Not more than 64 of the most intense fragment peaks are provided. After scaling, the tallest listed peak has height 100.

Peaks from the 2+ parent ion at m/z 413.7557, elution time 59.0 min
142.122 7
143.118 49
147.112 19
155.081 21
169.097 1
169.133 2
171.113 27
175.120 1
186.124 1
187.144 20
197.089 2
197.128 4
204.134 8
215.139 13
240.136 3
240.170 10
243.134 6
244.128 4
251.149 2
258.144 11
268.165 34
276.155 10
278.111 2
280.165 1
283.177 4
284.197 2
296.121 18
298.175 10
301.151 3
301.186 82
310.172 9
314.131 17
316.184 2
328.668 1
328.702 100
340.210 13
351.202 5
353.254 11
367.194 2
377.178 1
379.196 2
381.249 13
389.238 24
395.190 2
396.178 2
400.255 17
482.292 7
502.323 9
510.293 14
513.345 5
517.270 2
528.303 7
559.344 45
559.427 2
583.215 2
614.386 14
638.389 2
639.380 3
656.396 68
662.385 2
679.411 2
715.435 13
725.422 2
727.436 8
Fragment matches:
| m/z | ion |
|---|---|
| 328.70 | y6++ |
| 656.40 | y6 |
| 143.12 | a2 |
| 559.34 | y5 |
| 268.17 | b3 |
| 171.11 | b2 |
| 389.24 | y3 |
| 155.08 | internal-PG |
| 147.11 | y1 |
| 510.29 | internal-PGILE |
| 381.25 | internal-PGIL |
| 215.14 | internal-LE-CO |
| 258.14 | y2-H2O |
| 276.16 | y2 |
| 240.17 | a3 |
| 502.32 | y4 |
| 727.44 | y7 |
| 243.13 | internal-LE |
| 284.20 | internal-GIL |
| 638.39 | y6-H2O |
| 662.39 | b7-H2O |
| 169.10 | internal-AP |
ID: VAPGILEK [99%]
Formula: C38H67N9O11
Error: +1.0 ppm
Explained intensity: 60%
Cleavages seen: 7 of 7
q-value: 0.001
Residues whose order the peaks leave open: none

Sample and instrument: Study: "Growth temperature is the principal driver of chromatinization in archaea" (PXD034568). The study asks what drives the large variation in nucleoid-associated protein (NAP) abundance across archaea, combining phylogenomics with quantitative proteomics. This deposit holds whole-cell extract proteomes of Methanomassiliicoccus luminyensis, used to measure relative NAP investment as a fraction of total protein. Recorded for this sample: organism: Methanomassiliicoccus luminyensis; strain: DSM 25720; material: cells; extract: whole cell extract; time: 10 days growth. The sample was digested using trypsin. MS2 spectra: HCD, acquired on Q Exactive.